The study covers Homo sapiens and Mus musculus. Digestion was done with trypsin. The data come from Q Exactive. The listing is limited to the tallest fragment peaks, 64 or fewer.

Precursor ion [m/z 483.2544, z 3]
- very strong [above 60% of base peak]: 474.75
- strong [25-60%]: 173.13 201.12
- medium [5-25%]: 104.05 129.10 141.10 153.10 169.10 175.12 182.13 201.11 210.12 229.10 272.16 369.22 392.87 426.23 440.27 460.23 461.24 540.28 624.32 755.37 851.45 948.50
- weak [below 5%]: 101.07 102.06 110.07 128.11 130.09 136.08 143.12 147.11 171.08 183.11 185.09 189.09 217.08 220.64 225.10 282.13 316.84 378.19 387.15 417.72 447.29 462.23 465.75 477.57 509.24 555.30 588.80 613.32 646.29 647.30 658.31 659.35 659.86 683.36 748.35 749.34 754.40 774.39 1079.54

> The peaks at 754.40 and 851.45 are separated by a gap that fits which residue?
Gap of 97.05 observed, consistent with residue mass 97.05 for proline (P).

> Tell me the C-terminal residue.
That is arginine (R).

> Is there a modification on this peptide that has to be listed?
No, nothing to report.

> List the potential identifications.
TVAPMPPAQDHKR (99%)

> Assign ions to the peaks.
  474.75 y8^2
  173.13 a2
  201.12 b2
  948.50 y8
  426.23 y7^2
  201.11 PM-CO internal
  851.45 y7
  175.12 y1
  229.10 PM internal
  169.10 AP internal
  540.28 y9^2
  624.32 y11^2
  141.10 AP-CO internal
  104.05 imm M
  440.27 y3
  392.87 y10^3
  272.16 b3
  101.07 imm Q
  465.75 y8-H2O^2
  110.07 imm H
  509.24 PPAQD internal
  1079.54 y9
  588.80 y10^2
  754.40 y6
  183.11 b2-H2O
  646.29 PPAQDH internal
  683.36 y5
  220.64 y3^2
  555.30 y4